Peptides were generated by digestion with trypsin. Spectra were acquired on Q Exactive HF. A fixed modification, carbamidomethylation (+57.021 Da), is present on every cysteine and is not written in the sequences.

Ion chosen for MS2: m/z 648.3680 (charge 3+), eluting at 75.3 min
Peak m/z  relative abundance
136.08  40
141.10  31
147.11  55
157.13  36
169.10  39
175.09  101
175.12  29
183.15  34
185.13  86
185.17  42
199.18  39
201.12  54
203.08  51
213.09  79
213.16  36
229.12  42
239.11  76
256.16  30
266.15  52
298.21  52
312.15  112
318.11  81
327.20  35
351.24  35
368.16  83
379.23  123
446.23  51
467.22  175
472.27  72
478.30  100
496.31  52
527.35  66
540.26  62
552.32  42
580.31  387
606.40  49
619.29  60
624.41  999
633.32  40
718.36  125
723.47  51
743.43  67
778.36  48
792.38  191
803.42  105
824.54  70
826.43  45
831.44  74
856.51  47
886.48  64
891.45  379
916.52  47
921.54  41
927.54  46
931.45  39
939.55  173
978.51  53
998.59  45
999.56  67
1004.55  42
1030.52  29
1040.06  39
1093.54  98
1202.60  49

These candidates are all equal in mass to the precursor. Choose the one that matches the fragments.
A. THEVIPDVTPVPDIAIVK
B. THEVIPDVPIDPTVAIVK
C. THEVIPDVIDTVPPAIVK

C.

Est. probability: 0.99
Labelled peaks: y(6) 624.41, b(5) 580.31, b(8) 891.45, b(7) 792.38, b(4) 467.22, y(9) 939.55, internal PPAI 379.23, internal PDV 312.15, internal PPAIV 478.30, internal AI 185.13, b(3) 368.16, internal PD 213.09, b(2) 239.11, y(5) 527.35, internal PDVID 540.26, y(1) 147.11, internal TV 201.12, internal PPA 266.15, y(7) 723.47, b(8)^2 446.23, b(11)-H2O 1202.60, internal VI-CO 185.17, a(5) 552.32, internal EV 229.12, b(9) 1004.55, y(9)-H2O 921.54, internal PA 169.10, internal AI-CO 157.13, internal VI 213.16, internal PA-CO 141.10